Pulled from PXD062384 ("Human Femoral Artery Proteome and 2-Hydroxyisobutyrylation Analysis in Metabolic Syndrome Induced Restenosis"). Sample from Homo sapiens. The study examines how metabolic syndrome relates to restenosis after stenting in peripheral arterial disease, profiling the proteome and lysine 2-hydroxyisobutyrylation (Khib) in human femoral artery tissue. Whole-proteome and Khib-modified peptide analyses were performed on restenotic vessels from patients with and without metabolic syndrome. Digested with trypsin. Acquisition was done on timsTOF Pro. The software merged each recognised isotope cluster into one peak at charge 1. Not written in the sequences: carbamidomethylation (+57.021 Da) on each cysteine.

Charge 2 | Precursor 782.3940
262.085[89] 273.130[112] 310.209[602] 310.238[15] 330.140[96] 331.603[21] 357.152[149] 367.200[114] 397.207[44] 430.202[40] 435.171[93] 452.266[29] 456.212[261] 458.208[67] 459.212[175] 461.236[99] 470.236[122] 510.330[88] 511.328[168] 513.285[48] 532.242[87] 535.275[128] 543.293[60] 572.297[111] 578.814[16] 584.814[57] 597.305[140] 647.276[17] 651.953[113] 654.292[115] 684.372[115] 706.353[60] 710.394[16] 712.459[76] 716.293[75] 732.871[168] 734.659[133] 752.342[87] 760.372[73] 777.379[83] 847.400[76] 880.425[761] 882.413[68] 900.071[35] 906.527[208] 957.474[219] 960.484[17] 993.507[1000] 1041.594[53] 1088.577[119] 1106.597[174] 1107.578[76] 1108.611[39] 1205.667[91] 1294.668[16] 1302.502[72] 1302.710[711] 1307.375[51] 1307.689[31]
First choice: TCPVIISSTAHYSK
Confidence: near certain, 99%
Modified residues: only the fixed ones; Chemical formula: C68H110N18O22S; Error: -1.8 ppm; Share of listed intensity explained: 42%; Backbone bonds with an ion: 7 of 13; Protein: Threonine synthase-like 1 (THNSL1, Q8IYQ7); Species: Homo sapiens; Precursor neutral mass: 1562.773 Da
Identified fragments:
ion	m/z
b2	262.085
y3	397.207
b4	458.208
int PVIIS	510.330
b6	684.372
y6	706.353
y8	880.425
y9	993.507
y10-H2O	1088.577
y10	1106.597
y11	1205.667
y12	1302.710